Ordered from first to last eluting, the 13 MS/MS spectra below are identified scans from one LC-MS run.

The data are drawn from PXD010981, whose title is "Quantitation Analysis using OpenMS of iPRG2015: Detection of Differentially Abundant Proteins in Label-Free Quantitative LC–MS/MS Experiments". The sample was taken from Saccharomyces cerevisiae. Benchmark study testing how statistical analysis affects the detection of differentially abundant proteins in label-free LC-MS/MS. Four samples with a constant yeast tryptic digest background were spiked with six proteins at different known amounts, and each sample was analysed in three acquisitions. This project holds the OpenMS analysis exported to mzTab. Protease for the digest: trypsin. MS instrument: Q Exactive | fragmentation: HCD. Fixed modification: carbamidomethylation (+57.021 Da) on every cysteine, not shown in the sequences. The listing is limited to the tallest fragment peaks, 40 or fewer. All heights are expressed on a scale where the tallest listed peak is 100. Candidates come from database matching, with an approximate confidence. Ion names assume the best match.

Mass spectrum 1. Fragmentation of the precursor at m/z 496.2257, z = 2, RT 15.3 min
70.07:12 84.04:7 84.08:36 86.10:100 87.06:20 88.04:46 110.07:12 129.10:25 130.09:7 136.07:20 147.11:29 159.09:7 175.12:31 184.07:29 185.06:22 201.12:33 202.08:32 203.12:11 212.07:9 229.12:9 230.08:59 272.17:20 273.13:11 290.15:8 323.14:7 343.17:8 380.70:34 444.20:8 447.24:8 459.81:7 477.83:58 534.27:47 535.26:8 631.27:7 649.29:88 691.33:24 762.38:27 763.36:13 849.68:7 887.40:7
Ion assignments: 175.12 [y1 +R] | 447.24 [y4 +SNA] | 534.27 [y5 +S] | 649.29 [y6 +D] | 762.38 [y7 +L] | 230.08 [b2 +ND] | 343.17 [b3 +L] | 631.27 [y6-H2O] | 212.07 [b2-H2O] | 87.06 [a1] | 202.08 [a2] | 86.10 [immonium L/I] | 88.04 [immonium D]
Best hit: NDLDSSNAR
Confidence in the match: 99%
Mass error: +0.2 ppm
Precursor neutral mass: 990.437 Da
Order taken from the database: N1-D2, S6-A8

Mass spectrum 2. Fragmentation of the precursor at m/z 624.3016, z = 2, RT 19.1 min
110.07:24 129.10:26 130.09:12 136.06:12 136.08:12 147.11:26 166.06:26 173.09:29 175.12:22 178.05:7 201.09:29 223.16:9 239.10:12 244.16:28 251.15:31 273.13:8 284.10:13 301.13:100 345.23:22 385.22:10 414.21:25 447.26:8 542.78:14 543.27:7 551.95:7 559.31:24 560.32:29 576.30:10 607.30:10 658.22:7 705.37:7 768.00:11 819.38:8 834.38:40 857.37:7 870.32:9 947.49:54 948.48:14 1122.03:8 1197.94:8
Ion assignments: 147.11 [y1 +K] | 447.26 [y4 +GSR] | 576.30 [y5 +E] | 834.38 [y7 +EE] | 947.49 [y8 +I] | 542.78 [y9(2+) +H] | 301.13 [b2 +YH] | 414.21 [b3 +I] | 129.10 [y1-H2O] | 130.09 [y1-NH3] | 273.13 [a2] | 223.16 [internal HI-CO] | 251.15 [internal HI] | 110.07 [immonium H] | 136.08 [immonium Y]
Best hit: YHIEEEGSRK
Confidence in the match: 99%
Mass error: -4.5 ppm
Precursor neutral mass: 1246.589 Da
Order taken from the database: G7-R9

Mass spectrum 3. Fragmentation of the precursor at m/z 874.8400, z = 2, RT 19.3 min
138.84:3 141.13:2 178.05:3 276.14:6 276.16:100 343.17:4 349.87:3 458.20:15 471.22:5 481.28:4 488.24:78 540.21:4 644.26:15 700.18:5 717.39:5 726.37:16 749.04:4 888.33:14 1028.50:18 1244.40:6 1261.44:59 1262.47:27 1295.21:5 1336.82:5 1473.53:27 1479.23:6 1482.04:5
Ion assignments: 276.16 [y2 +TR] | 488.24 [y4 +PD] | 343.17 [b3 +ARD] | 458.20 [b4 +D] | 644.26 [b6 +AD] | 888.33 [b8 +ED] | 1261.44 [b11 +EED] | 1473.53 [b13 +PD] | 471.22 [y4-NH3] | 1244.40 [b11-NH3]
Best hit: ARDDADEDEEDPDTR
Confidence in the match: 90%
Mass error: -6.5 ppm
Precursor neutral mass: 1747.665 Da
Order taken from the database: A1-D3, A5-D6, E7-D8, E9-D11, P12-D13, T14-R15

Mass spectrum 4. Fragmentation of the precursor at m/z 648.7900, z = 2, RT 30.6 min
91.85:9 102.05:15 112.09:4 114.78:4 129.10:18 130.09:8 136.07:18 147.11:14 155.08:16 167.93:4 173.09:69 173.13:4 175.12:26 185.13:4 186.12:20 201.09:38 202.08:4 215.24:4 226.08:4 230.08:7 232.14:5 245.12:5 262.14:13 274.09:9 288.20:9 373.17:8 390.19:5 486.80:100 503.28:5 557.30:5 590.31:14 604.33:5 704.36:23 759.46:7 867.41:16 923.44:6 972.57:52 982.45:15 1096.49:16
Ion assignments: 147.11 [y1 +K] | 262.14 [y2 +D] | 390.19 [y3 +Q] | 503.28 [y4 +L] | 590.31 [y5 +S] | 704.36 [y6 +N] | 867.41 [y7 +Y] | 982.45 [y8 +D] | 1096.49 [y9 +N] | 201.09 [b2 +AE] | 129.10 [y1-H2O] | 130.09 [y1-NH3] | 373.17 [y3-NH3] | 173.09 [a2] | 202.08 [internal NS] | 230.08 [internal ND] | 102.05 [immonium E] | 136.07 [immonium Y]
Best hit: AENDYNSLQDK
Confidence in the match: 99%
Mass error: +1.9 ppm
Precursor neutral mass: 1295.565 Da
Order taken from the database: A1-E2

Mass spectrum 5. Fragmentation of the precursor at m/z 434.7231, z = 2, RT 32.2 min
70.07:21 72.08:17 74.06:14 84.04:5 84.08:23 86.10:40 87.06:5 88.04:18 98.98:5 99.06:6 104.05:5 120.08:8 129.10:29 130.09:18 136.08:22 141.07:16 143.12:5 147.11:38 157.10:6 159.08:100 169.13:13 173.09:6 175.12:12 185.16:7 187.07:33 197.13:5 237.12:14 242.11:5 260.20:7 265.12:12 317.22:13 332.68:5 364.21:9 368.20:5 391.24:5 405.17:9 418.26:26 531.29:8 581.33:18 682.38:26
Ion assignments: 147.11 [y1 +K] | 260.20 [y2 +I] | 317.22 [y3 +G] | 418.26 [y4 +T] | 581.33 [y5 +Y] | 682.38 [y6 +T] | 187.07 [b2 +DA] | 129.10 [y1-H2O] | 130.09 [y1-NH3] | 332.68 [y6-H2O(2+)] | 368.20 [y7-H2O(2+)] | 88.04 [a1] | 159.08 [a2] | 173.09 [internal AT] | 237.12 [internal TY-CO] | 265.12 [internal TY] | 74.06 [immonium T] | 84.08 [immonium K-NH3] | 86.10 [immonium L/I] | 136.08 [immonium Y]
Best hit: DATYTGIK
Confidence in the match: 99%
Mass error: -2.5 ppm
Precursor neutral mass: 867.432 Da
Order taken from the database: D1-A2

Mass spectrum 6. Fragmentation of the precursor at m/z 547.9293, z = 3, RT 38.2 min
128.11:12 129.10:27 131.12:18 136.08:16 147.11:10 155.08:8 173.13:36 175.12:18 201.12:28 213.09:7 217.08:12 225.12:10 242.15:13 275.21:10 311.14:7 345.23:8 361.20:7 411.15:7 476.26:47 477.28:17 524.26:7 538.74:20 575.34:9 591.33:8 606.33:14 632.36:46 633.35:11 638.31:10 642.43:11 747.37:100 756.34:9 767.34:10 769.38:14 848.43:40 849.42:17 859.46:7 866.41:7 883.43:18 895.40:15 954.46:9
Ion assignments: 147.11 [y1 +K] | 275.21 [y2 +K] | 477.28 [y4 +AM] | 606.33 [y5 +E] | 769.38 [y6 +Y] | 883.43 [y7 +N] | 954.46 [y8 +A] | 242.15 [b2 +LQ] | 129.10 [y1-H2O] | 866.41 [y7-NH3] | 756.34 [y13-NH3(2+)] | 225.12 [b2-NH3] | 136.08 [immonium Y]
Best hit: LQETDTANYEAMKK
Confidence in the match: 99%
Mass error: -3.4 ppm
Precursor neutral mass: 1640.766 Da
Order taken from the database: L1-Q2, E3-T6, A11-M12

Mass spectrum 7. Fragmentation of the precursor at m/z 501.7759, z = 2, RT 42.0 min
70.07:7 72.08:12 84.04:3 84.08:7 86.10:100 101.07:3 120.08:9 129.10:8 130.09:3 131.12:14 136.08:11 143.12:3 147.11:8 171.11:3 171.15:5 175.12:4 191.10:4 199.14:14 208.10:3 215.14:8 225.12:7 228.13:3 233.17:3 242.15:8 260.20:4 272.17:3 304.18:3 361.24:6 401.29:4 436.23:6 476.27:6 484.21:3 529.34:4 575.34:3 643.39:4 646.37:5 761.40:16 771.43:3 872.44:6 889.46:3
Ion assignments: 147.11 [y1 +K] | 260.20 [y2 +I] | 361.24 [y3 +T] | 476.27 [y4 +D] | 575.34 [y5 +V] | 646.37 [y6 +A] | 761.40 [y7 +D] | 889.46 [y8 +Q] | 242.15 [b2 +IQ] | 129.10 [y1-H2O] | 130.09 [y1-NH3] | 872.44 [y8-NH3] | 436.23 [y8-H2O(2+)] | 225.12 [b2-NH3] | 143.12 [internal AV-CO] | 171.11 [internal AV] | 215.14 [internal TI] | 72.08 [immonium V] | 84.04 [immonium Q-NH3] | 84.08 [immonium K-NH3] | 86.10 [immonium L/I] | 101.07 [immonium Q]
Best hit: IQDAVDTIK
Confidence in the match: 99%
Mass error: -2.1 ppm
Precursor neutral mass: 1001.537 Da
Order taken from the database: none

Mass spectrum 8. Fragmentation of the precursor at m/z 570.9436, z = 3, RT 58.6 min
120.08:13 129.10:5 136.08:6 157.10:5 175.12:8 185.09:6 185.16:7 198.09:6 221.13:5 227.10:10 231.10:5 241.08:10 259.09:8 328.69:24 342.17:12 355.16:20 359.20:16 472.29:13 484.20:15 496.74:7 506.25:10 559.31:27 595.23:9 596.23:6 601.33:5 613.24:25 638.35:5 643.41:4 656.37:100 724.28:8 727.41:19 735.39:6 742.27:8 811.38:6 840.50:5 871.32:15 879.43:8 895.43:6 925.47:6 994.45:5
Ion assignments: 175.12 [y1 +R] | 359.20 [y3 +PS] | 472.29 [y4 +L] | 559.31 [y5 +S] | 656.37 [y6 +P] | 328.69 [y6(2+)] | 727.41 [y7 +A] | 840.50 [y8 +I] | 259.09 [b2 +EE] | 613.24 [b5 +PEQ] | 742.27 [b6 +E] | 871.32 [b7 +E] | 342.17 [y3-NH3] | 638.35 [y6-H2O] | 241.08 [b2-H2O] | 595.23 [b5-H2O] | 596.23 [b5-NH3] | 724.28 [b6-H2O] | 231.10 [a2] | 157.10 [internal PS-CO] | 185.09 [internal PS] | 227.10 [internal EP] | 355.16 [internal PEQ] | 484.20 [internal EPEQ]
Best hit: EEPEQEEIAPSLPSR
Confidence in the match: 99%
Mass error: -1.1 ppm
Precursor neutral mass: 1709.809 Da
Order taken from the database: P3-Q5, P13-S14

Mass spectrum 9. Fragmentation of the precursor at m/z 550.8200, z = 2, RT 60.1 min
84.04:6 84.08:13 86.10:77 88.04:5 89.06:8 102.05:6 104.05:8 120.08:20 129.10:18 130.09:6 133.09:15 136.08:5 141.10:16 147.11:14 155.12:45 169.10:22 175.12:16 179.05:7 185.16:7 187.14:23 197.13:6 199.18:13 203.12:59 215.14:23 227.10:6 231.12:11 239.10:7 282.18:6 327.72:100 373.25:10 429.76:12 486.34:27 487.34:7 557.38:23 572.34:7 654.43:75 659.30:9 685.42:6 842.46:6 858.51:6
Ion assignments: 147.11 [y1 +K] | 858.51 [y7] | 429.76 [y7(2+)] | 129.10 [y1-H2O] | 130.09 [y1-NH3] | 102.05 [a1] | 215.14 [a2] | 84.04 [immonium E-H2O] | 84.08 [immonium K-NH3] | 86.10 [immonium L/I] | 120.08 [immonium F]
Best hit: ELPEFPIKK
Confidence in the match: 90%
Mass error: -2.1 ppm
Precursor neutral mass: 1099.625 Da
Order taken from the database: E1-L2, P3-K8

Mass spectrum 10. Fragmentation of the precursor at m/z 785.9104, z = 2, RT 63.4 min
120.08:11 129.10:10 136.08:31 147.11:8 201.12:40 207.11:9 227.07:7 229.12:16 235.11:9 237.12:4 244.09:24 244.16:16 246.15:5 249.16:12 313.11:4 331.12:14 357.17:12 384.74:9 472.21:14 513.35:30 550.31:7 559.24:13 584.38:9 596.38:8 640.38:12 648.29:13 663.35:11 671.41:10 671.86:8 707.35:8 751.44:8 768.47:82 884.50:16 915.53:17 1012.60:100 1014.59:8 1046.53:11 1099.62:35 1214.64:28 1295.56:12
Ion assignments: 147.11 [y1 +K] | 513.35 [y4 +PLR] | 584.38 [y5 +A] | 671.41 [y6 +S] | 768.47 [y7 +P] | 384.74 [y7(2+)] | 915.53 [y8 +F] | 1012.60 [y9 +P] | 1099.62 [y10 +S] | 550.31 [y10(2+)] | 1214.64 [y11 +D] | 671.86 [y12(2+) +Q] | 229.12 [b2 +DL] | 357.17 [b3 +Q] | 472.21 [b4 +D] | 559.24 [b5 +S] | 129.10 [y1-H2O] | 751.44 [y7-NH3] | 663.35 [y12-NH3(2+)] | 201.12 [a2] | 244.09 [internal QD] | 313.11 [internal QDS-H2O] | 331.12 [internal QDS] | 120.08 [immonium F]
Best hit: DLQDSPFPSAPLRK
Confidence in the match: 99%
Mass error: -5.6 ppm
Precursor neutral mass: 1569.806 Da
Order taken from the database: D1-L2, P11-R13

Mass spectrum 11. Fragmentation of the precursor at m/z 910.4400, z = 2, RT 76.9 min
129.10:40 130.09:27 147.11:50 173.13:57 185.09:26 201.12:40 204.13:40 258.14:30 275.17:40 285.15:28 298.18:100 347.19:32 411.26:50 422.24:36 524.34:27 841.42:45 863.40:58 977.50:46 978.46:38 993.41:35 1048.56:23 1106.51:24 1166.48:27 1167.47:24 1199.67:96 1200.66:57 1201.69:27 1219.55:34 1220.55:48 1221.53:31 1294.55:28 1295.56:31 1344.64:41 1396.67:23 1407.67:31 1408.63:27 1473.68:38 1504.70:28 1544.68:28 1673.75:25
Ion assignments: 147.11 [y1 +K] | 347.19 [y3 +AE] | 1106.51 [y9] | 1344.64 [b11] | 1473.68 [b12 +E] | 1673.75 [b14 +AE] | 129.10 [y1-H2O] | 130.09 [y1-NH3] | 258.14 [y2-H2O]
Best hit: LTQEEIDRMVEEAEK
Confidence in the match: 90%
Mass error: -0.8 ppm
Precursor neutral mass: 1818.865 Da
Order taken from the database: L1-I6, D7-E11, A13-E14

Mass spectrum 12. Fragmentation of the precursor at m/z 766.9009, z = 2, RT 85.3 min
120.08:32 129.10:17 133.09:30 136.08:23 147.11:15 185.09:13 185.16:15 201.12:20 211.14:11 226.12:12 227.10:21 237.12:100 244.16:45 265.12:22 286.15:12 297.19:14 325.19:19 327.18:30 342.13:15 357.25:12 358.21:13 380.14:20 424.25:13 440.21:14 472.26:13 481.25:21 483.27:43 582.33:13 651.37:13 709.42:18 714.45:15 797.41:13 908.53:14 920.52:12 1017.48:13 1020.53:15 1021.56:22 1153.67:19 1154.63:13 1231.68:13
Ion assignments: 147.11 [y1 +K] | 244.16 [y2 +P] | 357.25 [y3 +I] | 714.45 [y6 +PFI] | 1153.67 [y10] | 265.12 [b2 +TY] | 380.14 [b3 +D] | 129.10 [y1-H2O] | 237.12 [a2] | 342.13 [internal DPE] | 358.21 [internal PFI] | 440.21 [internal PEVN] | 472.26 [internal NPFI] | 120.08 [immonium F] | 136.08 [immonium Y]
Best hit: TYDPEVNPFIIPK
Confidence in the match: 99%
Mass error: -3.3 ppm
Precursor neutral mass: 1531.787 Da
Order taken from the database: T1-Y2, P4-N7, P8-I10

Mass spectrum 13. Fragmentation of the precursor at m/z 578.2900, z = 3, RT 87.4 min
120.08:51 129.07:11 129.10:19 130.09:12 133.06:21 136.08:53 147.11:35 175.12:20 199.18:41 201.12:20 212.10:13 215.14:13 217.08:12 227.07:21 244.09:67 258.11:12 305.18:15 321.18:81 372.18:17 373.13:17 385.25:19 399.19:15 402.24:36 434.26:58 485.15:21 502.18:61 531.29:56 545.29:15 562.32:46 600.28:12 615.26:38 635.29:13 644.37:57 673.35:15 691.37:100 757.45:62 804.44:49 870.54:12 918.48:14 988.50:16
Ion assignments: 147.11 [y1 +K] | 321.18 [y3 +SS] | 434.26 [y4 +I] | 562.32 [y5 +Q] | 691.37 [y6 +E] | 804.44 [y7 +L] | 918.48 [y8 +N] | 244.09 [b2 +DQ] | 373.13 [b3 +E] | 502.18 [b4 +E] | 615.26 [b5 +L] | 129.10 [y1-H2O] | 130.09 [y1-NH3] | 545.29 [y5-NH3] | 673.35 [y6-H2O] | 988.50 [y9-NH3] | 227.07 [b2-NH3] | 485.15 [b4-NH3] | 201.12 [internal LS] | 258.11 [internal QE] | 372.18 [internal EEL]
Best hit: DQEELLSNLEQISSK
Confidence in the match: 99%
Mass error: -2.6 ppm
Precursor neutral mass: 1731.848 Da
Order taken from the database: D1-Q2, L6-S7